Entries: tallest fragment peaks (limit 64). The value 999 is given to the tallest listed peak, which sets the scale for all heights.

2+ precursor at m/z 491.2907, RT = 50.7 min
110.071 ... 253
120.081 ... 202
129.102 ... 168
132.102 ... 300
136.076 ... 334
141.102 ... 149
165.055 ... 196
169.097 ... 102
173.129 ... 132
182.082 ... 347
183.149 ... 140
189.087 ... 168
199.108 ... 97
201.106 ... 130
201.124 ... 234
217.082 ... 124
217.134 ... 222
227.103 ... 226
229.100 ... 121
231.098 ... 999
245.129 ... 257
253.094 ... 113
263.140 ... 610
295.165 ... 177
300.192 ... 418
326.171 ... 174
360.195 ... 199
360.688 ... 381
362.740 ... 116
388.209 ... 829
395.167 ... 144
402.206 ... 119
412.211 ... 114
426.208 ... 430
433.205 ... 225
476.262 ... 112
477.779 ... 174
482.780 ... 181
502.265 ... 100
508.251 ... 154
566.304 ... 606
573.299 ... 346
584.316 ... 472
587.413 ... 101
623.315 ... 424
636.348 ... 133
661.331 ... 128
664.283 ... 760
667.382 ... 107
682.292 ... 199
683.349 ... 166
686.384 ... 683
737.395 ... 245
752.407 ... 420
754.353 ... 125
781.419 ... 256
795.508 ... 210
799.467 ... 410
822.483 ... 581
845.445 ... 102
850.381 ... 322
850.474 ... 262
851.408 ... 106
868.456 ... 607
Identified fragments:
132.102: y1
587.413: y5
362.740: y6++
795.508: y7
395.167: b4
508.251: b5
636.348: b6
737.395: b7
850.474: b8
360.195: b7-H2O++
360.688: b7-NH3++
822.483: a8
482.780: precursor-NH3++
110.071: immonium H
Possible sequences:
- GEAHLKTIL (secure)
Modifications: none; Theoretical neutral mass: 980.5655 Da; Backbone bonds with an ion: 7 of 8; Neutral mass: 980.567 Da

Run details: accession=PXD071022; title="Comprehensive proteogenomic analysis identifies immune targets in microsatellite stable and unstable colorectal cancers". Species: Homo sapiens. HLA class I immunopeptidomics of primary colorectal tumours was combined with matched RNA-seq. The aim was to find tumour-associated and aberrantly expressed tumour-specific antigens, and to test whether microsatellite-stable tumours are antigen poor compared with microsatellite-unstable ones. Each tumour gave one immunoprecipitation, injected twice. The sample: material: primary tumor tissue (large intestine); clinical group: colorectal adenocarcinoma; extract: HLA class I peptides (W6/32 immunoprecipitation). No protease was added before measurement. The instrument was Orbitrap Ascend.